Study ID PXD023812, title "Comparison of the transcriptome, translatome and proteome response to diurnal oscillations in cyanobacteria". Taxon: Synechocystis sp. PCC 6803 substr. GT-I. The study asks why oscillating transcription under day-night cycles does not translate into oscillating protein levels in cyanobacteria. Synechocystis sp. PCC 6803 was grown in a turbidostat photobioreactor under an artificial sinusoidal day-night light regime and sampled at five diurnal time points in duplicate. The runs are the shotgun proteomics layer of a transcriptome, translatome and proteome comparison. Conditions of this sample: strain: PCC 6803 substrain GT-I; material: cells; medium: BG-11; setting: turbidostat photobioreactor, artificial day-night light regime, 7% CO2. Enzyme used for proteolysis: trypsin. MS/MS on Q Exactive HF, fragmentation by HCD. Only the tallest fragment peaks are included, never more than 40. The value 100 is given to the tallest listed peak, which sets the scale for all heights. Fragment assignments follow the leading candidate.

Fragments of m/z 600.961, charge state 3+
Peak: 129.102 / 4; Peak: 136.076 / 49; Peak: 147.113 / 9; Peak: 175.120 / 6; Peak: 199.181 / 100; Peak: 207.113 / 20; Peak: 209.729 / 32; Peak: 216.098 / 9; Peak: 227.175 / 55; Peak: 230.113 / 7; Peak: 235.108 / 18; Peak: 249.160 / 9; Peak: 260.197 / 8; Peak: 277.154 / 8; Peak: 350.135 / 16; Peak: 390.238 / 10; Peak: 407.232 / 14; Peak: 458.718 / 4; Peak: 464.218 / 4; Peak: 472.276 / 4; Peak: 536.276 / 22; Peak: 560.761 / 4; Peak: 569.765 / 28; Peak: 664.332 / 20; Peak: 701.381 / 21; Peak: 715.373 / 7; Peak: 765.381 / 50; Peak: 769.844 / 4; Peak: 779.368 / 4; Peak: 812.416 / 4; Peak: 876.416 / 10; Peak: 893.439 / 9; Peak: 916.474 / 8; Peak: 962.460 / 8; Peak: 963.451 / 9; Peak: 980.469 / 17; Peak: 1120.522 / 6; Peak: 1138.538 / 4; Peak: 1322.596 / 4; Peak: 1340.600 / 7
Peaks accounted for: 129.102 y1-18; 136.076 immonium Y; 147.113 y1; 199.181 a2; 207.113 internal-YA-28; 216.098 internal-SQ; 227.175 b2; 230.113 internal-QT; 235.108 internal-YA; 249.160 internal-LY-28; 260.197 y2; 277.154 internal-LY; 350.135 internal-YAD; 390.238 b3; 407.232 y3; 472.276 y4-64; 536.276 y4; 664.332 y5; 701.381 y6-64; 765.381 y6; 876.416 y7-17; 893.439 y7; 916.474 y8-64; 962.460 y8-18; 963.451 y8-17; 980.469 y8; 1120.522 b11-17; 1138.538 y10; 1322.596 y12-18; 1340.600 y12
Leading candidate: ILYADSGTSQTQEM(+15.99)LK 99%
Explained intensity: 84%; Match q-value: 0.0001; Protein's organism: Synechocystis sp.; Order taken from the database: D5-S6, G7-T8